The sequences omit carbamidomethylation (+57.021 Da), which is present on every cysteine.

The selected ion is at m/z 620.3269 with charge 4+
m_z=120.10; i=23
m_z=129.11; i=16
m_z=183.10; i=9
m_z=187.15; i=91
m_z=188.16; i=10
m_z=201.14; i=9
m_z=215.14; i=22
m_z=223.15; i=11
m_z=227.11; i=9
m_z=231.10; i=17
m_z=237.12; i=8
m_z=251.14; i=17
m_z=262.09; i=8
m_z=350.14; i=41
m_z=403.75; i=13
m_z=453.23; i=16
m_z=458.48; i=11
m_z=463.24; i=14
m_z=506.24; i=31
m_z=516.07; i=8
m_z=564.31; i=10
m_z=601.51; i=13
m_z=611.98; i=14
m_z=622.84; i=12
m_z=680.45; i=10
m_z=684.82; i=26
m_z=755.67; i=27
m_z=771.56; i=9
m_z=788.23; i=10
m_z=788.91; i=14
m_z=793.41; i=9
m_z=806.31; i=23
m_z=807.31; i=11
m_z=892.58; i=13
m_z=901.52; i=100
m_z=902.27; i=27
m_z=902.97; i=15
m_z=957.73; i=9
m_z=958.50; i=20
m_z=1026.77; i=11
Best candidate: TLIVHLPESEDVDDDRKQQIK - 0.99
Modifications: none
Elemental formula: C106H176N30O38
Calculated monoisotopic mass: 2477.2762 Da
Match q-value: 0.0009
Fragment matches: 458.48 -> y(7)++, 622.84 -> y(10)++, 680.45 -> y(11)++, 788.23 -> y(13)++, 901.52 -> y(15)++, 601.51 -> y(15)+++, 1026.77 -> y(17)++, 684.82 -> y(17)+++, 755.67 -> y(19)+++, 793.41 -> y(20)+++, 215.14 -> b(2), 564.31 -> b(5), 129.11 -> y(1)-H2O, 892.58 -> y(15)-H2O++, 187.15 -> a(2), 516.07 -> y(8)++ or y(4)

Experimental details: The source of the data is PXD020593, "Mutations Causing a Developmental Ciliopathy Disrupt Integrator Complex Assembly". The study covers Drosophila melanogaster and Homo sapiens. Experimental condition: strain: S2. Proteins were digested with trypsin. MS used: Orbitrap Fusion. Fragment masses are of low resolution, good to about 0.5 m/z.